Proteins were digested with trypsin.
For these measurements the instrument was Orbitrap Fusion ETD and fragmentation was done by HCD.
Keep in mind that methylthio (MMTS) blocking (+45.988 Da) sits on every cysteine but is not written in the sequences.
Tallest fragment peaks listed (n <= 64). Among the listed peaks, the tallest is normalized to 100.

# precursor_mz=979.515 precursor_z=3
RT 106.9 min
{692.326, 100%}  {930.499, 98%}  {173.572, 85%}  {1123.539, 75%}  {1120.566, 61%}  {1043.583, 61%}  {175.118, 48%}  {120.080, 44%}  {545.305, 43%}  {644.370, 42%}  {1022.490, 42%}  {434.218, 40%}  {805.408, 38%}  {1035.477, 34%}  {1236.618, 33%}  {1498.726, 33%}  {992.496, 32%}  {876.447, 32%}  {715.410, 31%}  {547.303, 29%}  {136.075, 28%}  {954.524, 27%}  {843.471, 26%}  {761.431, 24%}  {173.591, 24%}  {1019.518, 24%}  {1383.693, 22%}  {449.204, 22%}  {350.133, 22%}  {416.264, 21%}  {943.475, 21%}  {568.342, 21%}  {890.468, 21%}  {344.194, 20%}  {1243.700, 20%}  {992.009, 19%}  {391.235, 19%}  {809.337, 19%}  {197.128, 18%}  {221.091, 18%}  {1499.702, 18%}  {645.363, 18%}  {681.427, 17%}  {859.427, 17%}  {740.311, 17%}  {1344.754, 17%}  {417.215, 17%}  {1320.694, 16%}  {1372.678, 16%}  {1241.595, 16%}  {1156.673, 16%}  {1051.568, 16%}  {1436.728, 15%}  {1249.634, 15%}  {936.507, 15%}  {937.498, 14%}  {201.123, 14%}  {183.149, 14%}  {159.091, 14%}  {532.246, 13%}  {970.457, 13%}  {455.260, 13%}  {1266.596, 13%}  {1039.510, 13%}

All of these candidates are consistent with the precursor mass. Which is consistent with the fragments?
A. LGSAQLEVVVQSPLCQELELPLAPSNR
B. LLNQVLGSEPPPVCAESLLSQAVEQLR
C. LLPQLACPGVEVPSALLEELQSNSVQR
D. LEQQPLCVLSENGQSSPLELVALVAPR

Option B. Series b and y, matched ions: 2 for A, 17 for B, 1 for C and 2 for D.

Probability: 0.99
What each peak is: 175.118 [y1] | 391.235 [internal-PPPV] | 416.264 [y3] | 455.260 [internal-LNQV] | 545.305 [y4] | 568.342 [b5] | 644.370 [y5] | 681.427 [b6] | 715.410 [y6] | 843.471 [y7] | 930.499 [y8] | 936.507 [b9-H2O] | 937.498 [b9-NH3] | 943.475 [y17 2+] | 954.524 [b9] | 992.009 [y18 2+] | 1043.583 [y9] | 1051.568 [b10] | 1156.673 [y10] | 1243.700 [y11] | 1344.754 [b13]